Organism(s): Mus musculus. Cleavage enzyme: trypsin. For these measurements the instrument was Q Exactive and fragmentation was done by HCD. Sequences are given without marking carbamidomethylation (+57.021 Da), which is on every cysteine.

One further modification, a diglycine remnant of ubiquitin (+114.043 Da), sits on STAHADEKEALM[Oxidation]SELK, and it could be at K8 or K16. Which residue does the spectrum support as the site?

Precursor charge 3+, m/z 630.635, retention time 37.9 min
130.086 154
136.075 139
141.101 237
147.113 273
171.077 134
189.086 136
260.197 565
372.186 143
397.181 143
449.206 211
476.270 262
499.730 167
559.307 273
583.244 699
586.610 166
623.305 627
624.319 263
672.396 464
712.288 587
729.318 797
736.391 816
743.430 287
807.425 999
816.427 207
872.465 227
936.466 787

K8, not K16, is consistent with y(6) at 736.391, y(7) at 807.425 and y(8) at 936.466. The modification resides on K8; written in full, STAHADEK[GG]EALM[Oxidation]SELK.

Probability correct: 0.99
Peaks accounted for: y(1) at 147.11 | y(2) at 260.20 | y(4) at 476.27 | y(5) at 623.31 | y(6) at 736.39 | y(7) at 807.43 | y(8) at 936.47 | b(2) at 189.09 | b(4) at 397.18 | b(6) at 583.24 | b(7) at 712.29 | y(1)-17 at 130.09 | y(5)-64 at 559.31 | y(7)-64 at 743.43 | y(8)-64 at 872.47 | b(2)-18 at 171.08 | EK[GG] internal at 372.19